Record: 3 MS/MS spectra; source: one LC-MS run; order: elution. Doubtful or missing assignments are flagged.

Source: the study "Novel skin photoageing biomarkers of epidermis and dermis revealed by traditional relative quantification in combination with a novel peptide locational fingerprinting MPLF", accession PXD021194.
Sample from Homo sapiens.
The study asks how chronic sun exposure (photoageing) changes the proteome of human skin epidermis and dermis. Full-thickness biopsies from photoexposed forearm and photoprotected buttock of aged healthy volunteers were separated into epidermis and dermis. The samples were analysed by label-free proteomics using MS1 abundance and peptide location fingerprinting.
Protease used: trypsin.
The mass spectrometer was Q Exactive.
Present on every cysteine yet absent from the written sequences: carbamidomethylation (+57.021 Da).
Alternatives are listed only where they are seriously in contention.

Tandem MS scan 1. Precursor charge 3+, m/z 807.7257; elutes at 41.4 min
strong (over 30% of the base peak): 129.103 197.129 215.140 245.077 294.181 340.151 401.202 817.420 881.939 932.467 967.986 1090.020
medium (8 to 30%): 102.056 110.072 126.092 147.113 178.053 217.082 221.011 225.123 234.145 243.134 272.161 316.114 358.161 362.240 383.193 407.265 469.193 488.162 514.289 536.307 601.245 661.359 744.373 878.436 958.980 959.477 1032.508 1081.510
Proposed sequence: ELDEATESNEAMGREVNALKSK
How sure: 90%
Modified residues: none; Bond coverage: 9 of 21; Organism: Homo sapiens; Measured neutral mass: 2420.155 Da
Peak identities: 932.467 = y17^2, 215.140 = a2, 967.986 = y18^2, 1090.020 = y20^2, 817.420 = y15^2, 245.077 = internal-DE, 340.151 = b3-H2O, 129.103 = y1-H2O, 881.939 = y16^2, 225.123 = b2-H2O, 959.477 = y18-NH3^2, 243.134 = b2, 1032.508 = y19^2, 316.114 = internal-DEA, 102.056 = a1, 362.240 = y3, 1081.510 = y20-NH3^2, 147.113 = y1, 958.980 = y18-H2O^2, 217.082 = internal-ES, 358.161 = b3, 469.193 = b4-H2O, 234.145 = y2

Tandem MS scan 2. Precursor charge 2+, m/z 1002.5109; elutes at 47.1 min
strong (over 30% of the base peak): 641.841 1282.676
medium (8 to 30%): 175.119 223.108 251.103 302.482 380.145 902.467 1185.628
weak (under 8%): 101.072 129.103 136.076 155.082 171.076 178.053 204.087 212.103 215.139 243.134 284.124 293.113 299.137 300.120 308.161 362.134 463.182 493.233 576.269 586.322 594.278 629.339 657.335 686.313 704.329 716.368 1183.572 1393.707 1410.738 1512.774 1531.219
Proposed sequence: KDIETTTISNFHTQVNR
How sure: 55%
Measured neutral mass: 2003.007 Da
Peak identities: 902.467 = b8, 175.119 = y1, 101.072 = Q immonium

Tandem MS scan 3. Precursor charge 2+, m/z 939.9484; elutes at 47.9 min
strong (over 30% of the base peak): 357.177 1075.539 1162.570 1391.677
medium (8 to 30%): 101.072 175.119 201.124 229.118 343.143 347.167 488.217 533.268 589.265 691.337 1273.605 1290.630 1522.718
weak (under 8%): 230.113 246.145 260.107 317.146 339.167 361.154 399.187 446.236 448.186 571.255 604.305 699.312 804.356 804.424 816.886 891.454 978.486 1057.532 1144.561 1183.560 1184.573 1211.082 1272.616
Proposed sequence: unknown
Measured neutral mass: 1877.882 Da